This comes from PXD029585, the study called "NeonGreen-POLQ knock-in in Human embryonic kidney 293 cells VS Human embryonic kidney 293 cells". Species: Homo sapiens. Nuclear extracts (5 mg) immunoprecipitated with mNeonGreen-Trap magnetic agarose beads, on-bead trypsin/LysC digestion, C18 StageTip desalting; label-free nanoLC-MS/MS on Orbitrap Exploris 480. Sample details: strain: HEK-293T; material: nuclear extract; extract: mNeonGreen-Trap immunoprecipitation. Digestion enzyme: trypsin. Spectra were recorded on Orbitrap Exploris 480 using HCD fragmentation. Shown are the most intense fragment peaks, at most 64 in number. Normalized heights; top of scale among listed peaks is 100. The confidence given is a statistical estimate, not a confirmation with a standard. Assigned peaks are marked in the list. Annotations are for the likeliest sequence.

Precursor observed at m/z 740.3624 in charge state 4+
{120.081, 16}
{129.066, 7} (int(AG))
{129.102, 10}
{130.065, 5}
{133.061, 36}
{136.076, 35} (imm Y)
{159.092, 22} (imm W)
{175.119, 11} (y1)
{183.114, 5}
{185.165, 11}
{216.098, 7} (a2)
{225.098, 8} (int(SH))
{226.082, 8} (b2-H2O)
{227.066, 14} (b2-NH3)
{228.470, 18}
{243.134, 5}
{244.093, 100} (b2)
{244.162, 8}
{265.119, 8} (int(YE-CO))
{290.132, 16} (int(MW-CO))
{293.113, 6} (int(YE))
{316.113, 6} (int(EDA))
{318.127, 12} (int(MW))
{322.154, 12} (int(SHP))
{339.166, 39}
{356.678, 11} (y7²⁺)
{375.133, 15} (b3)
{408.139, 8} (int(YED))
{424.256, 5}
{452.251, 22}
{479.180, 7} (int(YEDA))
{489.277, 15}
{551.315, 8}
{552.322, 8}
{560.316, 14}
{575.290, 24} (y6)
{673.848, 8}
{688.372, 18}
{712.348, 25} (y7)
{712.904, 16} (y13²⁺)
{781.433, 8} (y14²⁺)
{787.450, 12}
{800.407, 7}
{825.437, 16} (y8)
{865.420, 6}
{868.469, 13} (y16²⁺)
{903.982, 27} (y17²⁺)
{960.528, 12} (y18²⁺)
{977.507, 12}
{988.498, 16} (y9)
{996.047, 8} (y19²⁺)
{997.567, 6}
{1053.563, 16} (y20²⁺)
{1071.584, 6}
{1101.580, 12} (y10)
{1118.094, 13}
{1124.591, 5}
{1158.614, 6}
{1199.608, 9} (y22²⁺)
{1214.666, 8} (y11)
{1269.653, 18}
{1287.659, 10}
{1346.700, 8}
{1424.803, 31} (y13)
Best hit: DQMWYEDALASSHPIILYLHGNAGTR (prob. 99%)
Modifications: none
Formula: C132H196N36O40S
Calculated mass: 2957.4130 Da
Error: +2.5 ppm
Intensity explained: 61%
Backbone bonds with an ion: 17 of 25
Taxon: Homo sapiens
Measured neutral mass: 2957.420 Da
Residues whose order the peaks leave open: D1-Q2, Y5-E6, P14-I15, G21-T25